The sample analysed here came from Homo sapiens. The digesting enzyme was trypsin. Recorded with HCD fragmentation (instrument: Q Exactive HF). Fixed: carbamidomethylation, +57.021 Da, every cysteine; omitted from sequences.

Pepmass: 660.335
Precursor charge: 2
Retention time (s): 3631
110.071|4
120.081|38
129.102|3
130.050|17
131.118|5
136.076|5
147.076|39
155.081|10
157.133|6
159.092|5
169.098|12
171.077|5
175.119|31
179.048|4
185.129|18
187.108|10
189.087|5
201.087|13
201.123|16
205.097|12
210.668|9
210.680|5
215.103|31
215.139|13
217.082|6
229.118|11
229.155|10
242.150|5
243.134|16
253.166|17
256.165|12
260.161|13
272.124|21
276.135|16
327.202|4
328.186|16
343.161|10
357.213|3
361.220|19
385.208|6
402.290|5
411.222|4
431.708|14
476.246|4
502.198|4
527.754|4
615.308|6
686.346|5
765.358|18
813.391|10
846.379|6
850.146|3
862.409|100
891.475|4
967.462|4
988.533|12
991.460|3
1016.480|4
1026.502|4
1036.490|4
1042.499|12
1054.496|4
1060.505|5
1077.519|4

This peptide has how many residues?
Number of residues: 11.

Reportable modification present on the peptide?
No modification to report.

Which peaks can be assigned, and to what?
147.076: y1
260.161: y2
615.308: b5
686.346: b6
846.379: b7
1060.505: b9
130.050: y1-NH3
242.150: y2-H2O
243.134: y2-NH3
1042.499: b9-H2O

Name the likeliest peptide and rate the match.
RSIEEACLTLQ
Confidence in the match: 99%

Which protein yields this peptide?
Microtubule-associated protein 1A (MAP1A, P78559), residues 154 to 164.